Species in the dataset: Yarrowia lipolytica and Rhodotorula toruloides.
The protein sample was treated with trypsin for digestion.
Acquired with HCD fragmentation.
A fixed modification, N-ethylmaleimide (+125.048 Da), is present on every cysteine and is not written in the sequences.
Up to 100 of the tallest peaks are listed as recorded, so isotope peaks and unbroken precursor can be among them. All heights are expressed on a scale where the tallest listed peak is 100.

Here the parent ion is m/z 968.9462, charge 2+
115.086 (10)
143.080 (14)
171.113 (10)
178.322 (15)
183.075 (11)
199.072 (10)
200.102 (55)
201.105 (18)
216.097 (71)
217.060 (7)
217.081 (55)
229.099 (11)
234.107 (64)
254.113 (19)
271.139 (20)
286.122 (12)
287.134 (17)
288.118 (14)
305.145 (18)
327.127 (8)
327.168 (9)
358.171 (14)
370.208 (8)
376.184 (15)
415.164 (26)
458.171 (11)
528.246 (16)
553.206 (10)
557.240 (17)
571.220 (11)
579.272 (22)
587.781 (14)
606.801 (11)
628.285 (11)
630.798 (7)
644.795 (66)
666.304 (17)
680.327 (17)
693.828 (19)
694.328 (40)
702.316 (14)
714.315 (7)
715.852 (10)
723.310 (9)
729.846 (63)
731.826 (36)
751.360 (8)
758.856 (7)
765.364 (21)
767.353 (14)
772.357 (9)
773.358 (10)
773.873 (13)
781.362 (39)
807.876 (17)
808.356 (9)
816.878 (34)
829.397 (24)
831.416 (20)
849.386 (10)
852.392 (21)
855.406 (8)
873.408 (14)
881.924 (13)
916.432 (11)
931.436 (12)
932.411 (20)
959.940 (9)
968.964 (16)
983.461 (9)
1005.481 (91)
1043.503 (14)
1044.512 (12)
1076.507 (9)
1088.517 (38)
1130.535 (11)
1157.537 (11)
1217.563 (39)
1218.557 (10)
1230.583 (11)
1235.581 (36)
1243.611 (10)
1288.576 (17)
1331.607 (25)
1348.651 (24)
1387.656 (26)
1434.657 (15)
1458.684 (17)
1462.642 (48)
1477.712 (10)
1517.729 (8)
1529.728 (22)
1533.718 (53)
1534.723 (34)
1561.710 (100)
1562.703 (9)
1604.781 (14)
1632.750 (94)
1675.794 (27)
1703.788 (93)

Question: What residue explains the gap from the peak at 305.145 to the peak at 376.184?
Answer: Peak-to-peak difference 71.039; matches alanine (A), residue mass 71.037.

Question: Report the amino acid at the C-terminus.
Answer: S (serine).

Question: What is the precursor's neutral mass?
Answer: Using (m/z − 1.00728) × 2, the mass is 1935.878 Da.

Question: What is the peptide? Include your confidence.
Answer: SSPMGELFRPDNMVAAQS
P(correct): 0.99
Alternatives: -

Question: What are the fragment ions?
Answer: 115.086: internal-AA-CO, 143.080: internal-AA, 171.113: internal-VA, 200.102: internal-AQ, 201.105: internal-PM-CO, 216.097: y2-H2O, 217.081: y2-NH3, 229.099: internal-PM, 234.107: y2, 254.113: b3-H2O, 271.139: internal-AAQ, 286.122: internal-PMG, 287.134: y3-H2O, 288.118: y3-NH3, 305.145: y3, 327.127: internal-PDN, 358.171: y4-H2O, 370.208: internal-VAAQ, 376.184: y4, 415.164: internal-PMGE, 458.171: internal-PDNM, 528.246: internal-PMGEL, 557.240: internal-PDNMV, 571.220: b6-H2O, 666.304: b12^2, 702.316: b7, 723.310: b13-NH3^2, 731.826: b13^2, 758.856: y14-H2O^2, 772.357: b14-H2O^2, 781.362: b14^2, 807.876: b15-H2O^2, 808.356: b15-NH3^2, 816.878: b15^2, 849.386: b8, 852.392: b16^2, 873.408: y16-NH3^2, 881.924: y16^2, 916.432: b17^2, 932.411: y9, 959.940: precursor-H2O^2, 1005.481: b9, 1088.517: y10, 1217.563: b11, 1218.557: b11 isotope, 1235.581: y11, 1331.607: b12, 1348.651: y12, 1434.657: a13, 1462.642: b13, 1477.712: y13, 1533.718: a14, 1534.723: a14 isotope, 1561.710: b14, 1562.703: b14 isotope, 1632.750: b15, 1675.794: a16, 1703.788: b16

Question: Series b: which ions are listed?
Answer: b7, b8, b9, b11, b12, b13, b14, b15, b16 and b17.